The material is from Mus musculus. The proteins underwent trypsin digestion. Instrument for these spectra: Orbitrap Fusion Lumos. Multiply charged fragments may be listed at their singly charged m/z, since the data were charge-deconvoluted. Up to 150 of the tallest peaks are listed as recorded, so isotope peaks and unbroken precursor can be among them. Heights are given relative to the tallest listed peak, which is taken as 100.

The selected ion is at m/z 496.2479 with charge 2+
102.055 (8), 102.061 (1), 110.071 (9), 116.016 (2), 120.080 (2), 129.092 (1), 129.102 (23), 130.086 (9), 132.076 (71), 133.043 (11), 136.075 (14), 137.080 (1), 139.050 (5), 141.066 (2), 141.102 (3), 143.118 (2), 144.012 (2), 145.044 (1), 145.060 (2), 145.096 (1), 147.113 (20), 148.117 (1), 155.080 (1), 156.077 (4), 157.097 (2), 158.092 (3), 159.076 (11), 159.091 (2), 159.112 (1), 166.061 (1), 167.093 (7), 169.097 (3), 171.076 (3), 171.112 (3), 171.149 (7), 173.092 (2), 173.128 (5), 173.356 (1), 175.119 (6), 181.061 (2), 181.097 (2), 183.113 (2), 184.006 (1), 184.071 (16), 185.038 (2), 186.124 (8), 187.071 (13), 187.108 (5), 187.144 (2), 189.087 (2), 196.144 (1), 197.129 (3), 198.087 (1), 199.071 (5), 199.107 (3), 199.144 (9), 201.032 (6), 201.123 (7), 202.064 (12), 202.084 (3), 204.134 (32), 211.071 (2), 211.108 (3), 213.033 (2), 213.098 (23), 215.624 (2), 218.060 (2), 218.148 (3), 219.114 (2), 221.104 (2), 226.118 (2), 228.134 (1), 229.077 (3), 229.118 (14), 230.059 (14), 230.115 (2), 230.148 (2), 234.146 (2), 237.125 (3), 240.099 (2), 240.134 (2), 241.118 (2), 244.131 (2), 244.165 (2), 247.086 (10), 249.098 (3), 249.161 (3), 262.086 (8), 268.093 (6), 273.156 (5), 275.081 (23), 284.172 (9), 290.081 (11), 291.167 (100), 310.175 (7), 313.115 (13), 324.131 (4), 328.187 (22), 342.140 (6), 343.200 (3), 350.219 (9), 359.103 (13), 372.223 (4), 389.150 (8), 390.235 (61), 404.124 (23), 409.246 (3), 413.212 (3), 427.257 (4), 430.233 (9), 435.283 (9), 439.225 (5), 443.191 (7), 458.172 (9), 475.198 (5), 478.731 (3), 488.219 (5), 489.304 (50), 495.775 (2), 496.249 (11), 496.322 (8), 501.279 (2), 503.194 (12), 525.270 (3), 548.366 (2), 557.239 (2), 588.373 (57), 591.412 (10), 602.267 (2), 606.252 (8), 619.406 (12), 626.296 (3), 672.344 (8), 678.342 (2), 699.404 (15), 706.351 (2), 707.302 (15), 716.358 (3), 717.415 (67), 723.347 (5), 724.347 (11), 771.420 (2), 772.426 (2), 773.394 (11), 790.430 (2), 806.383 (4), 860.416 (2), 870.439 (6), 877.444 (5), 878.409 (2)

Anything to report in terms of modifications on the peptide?
Yes. Modification entry: carbamidomethylation on the N-terminus and carbamidomethylation on C2.

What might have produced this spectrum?
[Carbamidomethyl]-GC[Carbamidomethyl]EVVVSGK
Confidence: 90%
Other possibilities: none

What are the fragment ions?
ion	m/z
Imm-E	102.06
y1-H2O	129.10
y1-NH3	130.09
Imm-C(cam)	133.04
internal SG	145.06
y1	147.11
y1 M+1	148.12
internal VV-CO	171.15
y2-H2O	186.12
y2-NH3	187.11
internal VV	199.14
internal EV-CO	201.12
y2	204.13
internal EV-H2O	211.11
internal VSG-H2O	226.12
internal EV	229.12
internal VSG	244.13
a2	247.09
internal C[Carbamidomethyl]E-CO	262.09
y3-H2O	273.16
b2	275.08
internal C[Carbamidomethyl]E	290.08
y3	291.17
internal EVV-H2O	310.18
internal EVV	328.19
internal VVSG	343.20
y4-H2O	372.22
internal C[Carbamidomethyl]EV	389.15
y4	390.24
b3	404.12
internal EVVV	427.26
y8++	439.23
a4	475.20
internal C[Carbamidomethyl]EVV	488.22
y5	489.30
parent++	496.25
b4	503.19
y6	588.37
b5	602.27
y7-H2O	699.40
y7	717.42
y8-NH3	860.42
y8	877.44

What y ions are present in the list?
y1, y2, y3, y4, y5, y6, y7 and y8.

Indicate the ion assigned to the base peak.
The signal at m/z 291.167 corresponds to y3, namely the last 3 residues (SGK), charge 1+.